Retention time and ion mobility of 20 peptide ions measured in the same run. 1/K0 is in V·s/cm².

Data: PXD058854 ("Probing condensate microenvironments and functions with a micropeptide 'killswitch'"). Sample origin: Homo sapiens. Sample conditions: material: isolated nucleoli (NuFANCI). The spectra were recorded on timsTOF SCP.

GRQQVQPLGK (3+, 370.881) RT 12.5 min; 1/K0 = 0.675
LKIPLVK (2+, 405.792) RT 31.3 min; 1/K0 = 0.766
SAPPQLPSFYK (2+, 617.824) RT 36.1 min; 1/K0 = 0.901
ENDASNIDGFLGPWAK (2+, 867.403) RT 48.5 min; 1/K0 = 1.074
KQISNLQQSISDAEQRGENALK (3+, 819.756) RT 36.3 min; 1/K0 = 1.047
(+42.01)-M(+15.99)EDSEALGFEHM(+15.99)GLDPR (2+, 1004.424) RT 35.6 min; 1/K0 = 1.210
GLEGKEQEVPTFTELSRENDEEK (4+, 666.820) RT 32.1 min; 1/K0 = 0.901
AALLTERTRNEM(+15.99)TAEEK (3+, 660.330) RT 20.3 min; 1/K0 = 0.911
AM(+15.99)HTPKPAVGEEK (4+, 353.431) RT 13.3 min; 1/K0 = 0.663
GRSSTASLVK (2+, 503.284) RT 12.1 min; 1/K0 = 0.837
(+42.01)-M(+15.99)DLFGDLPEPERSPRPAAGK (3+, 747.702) RT 40.5 min; 1/K0 = 0.915
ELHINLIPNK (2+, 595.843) RT 35.3 min; 1/K0 = 0.898
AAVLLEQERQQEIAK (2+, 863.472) RT 24.8 min; 1/K0 = 1.135
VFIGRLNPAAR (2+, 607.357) RT 27.9 min; 1/K0 = 0.970
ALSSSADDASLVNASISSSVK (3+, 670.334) RT 36.1 min; 1/K0 = 0.941
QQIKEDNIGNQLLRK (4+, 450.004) RT 24.8 min; 1/K0 = 0.770
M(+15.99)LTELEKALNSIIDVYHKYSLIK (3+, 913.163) RT 62.4 min; 1/K0 = 1.154
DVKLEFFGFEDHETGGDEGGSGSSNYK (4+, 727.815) RT 43.0 min; 1/K0 = 0.966
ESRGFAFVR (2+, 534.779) RT 25.8 min; 1/K0 = 0.858
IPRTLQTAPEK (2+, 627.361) RT 16.9 min; 1/K0 = 0.953